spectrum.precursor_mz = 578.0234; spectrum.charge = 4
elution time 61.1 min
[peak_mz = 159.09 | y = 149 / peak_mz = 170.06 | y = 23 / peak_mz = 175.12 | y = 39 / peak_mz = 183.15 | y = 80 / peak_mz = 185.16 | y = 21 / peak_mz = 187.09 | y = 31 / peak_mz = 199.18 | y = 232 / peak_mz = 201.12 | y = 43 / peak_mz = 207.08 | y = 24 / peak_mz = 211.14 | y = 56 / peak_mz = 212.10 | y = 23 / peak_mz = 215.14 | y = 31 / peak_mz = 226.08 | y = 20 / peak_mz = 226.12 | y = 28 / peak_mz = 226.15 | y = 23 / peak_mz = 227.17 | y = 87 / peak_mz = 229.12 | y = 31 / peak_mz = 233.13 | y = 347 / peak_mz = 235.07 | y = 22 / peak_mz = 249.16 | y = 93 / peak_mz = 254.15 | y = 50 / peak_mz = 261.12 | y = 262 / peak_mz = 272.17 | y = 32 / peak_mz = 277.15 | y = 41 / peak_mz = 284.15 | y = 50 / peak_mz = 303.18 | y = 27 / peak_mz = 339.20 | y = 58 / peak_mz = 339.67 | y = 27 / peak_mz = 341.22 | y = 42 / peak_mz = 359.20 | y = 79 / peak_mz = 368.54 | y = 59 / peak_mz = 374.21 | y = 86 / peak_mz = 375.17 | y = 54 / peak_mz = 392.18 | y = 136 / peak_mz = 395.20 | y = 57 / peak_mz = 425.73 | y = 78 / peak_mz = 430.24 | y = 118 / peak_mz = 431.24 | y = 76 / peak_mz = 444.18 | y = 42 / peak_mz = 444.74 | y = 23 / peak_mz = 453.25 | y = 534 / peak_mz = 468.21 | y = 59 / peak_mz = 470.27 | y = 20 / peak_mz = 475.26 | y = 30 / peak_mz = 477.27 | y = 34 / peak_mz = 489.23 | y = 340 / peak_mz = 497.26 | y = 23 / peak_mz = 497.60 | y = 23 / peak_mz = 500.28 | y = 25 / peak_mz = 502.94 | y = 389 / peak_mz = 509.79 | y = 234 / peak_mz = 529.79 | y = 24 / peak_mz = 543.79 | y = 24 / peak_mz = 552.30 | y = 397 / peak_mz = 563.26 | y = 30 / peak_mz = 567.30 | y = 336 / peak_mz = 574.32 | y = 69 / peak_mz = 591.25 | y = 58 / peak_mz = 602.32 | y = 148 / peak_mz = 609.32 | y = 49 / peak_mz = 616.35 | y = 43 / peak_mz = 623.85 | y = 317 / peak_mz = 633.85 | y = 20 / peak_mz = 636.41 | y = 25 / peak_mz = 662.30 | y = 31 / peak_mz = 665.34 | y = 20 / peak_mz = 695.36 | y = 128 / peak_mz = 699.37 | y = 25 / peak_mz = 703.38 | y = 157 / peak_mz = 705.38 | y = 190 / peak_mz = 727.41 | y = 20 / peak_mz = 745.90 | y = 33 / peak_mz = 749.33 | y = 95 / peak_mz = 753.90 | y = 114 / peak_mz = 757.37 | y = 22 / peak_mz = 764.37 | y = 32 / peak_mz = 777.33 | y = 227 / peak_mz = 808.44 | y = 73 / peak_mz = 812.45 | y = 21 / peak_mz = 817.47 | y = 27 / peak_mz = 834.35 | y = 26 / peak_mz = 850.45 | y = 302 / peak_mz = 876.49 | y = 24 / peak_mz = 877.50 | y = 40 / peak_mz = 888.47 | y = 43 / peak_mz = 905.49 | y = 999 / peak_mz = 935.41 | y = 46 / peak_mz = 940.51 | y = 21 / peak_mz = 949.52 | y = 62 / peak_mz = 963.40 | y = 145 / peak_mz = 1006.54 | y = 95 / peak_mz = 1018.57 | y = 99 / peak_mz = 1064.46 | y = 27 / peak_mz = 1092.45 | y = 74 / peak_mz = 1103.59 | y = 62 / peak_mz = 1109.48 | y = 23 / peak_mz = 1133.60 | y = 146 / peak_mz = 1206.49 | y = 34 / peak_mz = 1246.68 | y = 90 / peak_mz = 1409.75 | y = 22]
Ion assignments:
mz,ion
175.12,y1 +R
303.18,y2 +Q
431.24,y3 +Q
616.35,y4 +K[+57.0215]
703.38,y5 +S
850.45,y6 +F
425.73,y6(2+)
284.15,y6(3+)
949.52,y7 +V
475.26,y7(2+)
1006.54,y8 +G
1103.59,y9 +P
552.30,y9(2+)
368.54,y9(3+)
609.32,y10(2+) +N
444.18,b4
591.25,b5 +F
777.33,b6 +W
963.40,b7 +W
1092.45,b8 +E
1206.49,b9 +N
543.79,y9-NH3(2+)
563.26,a5
749.33,a6
935.41,a7
1064.46,a8
254.15,int PGV
159.09,imm W
Proposed peptide: DGDRFWWENPGVFSK[+57.0215]QQR [highly likely]
PTMs: carbamidomethylation on K15
Molecular formula: C104H145N31O30
Precursor error: -5.6 ppm
Bonds covered: 14 of 17
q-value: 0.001
Protein match: Myeloperoxidase (Mpo, P11247)
Location: 648-665
Taxon: Mus musculus
Precursor neutral mass: 2308.064 Da
Order taken from the database: D1-R4

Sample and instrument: The sample was sourced from Mus musculus. Conditions of this sample: material: neutrophils; treatment: fMLP; bait GST-Rac1-G15A; extract: GST-Rac1-G15A pull-down, high-pH reversed-phase fractions. The proteins underwent trypsin digestion. Instrument: Orbitrap Fusion Lumos (fragmentation by HCD).